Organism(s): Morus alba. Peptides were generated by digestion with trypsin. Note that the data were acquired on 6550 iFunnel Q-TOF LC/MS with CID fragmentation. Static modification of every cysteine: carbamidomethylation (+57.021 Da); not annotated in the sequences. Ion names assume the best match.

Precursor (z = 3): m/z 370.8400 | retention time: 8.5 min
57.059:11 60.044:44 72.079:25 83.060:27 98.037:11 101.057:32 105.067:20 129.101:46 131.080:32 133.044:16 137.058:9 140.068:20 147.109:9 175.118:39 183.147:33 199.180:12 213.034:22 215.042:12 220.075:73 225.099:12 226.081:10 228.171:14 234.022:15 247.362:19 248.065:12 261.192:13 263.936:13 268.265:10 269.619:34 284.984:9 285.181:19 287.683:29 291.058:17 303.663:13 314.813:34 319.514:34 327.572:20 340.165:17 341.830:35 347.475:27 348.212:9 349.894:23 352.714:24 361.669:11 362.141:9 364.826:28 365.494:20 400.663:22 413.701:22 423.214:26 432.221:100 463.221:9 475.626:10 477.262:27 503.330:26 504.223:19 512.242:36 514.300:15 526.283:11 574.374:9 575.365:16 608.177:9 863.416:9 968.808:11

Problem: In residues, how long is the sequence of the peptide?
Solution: 9 residues long.

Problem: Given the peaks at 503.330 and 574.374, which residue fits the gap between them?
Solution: The spacing comes out at 71.044. That corresponds to alanine (A), residue mass 71.037.

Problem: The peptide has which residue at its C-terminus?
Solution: R = arginine.

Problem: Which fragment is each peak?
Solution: a1 = 60.044 | y1 = 175.118 | a2 = 220.075 | b2 = 248.065 | y5^2+ = 287.683 | y7-H2O^2+ = 423.214 | y7^2+ = 432.221 | y4 = 503.330 | y8^2+ = 512.242 | y5 = 574.374 | b5 = 608.177

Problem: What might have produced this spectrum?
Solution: SCCEASLKR (prob. 0.99)

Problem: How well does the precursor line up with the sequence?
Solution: Since the calculated m/z is 370.8392, the error works out to +2.2 ppm.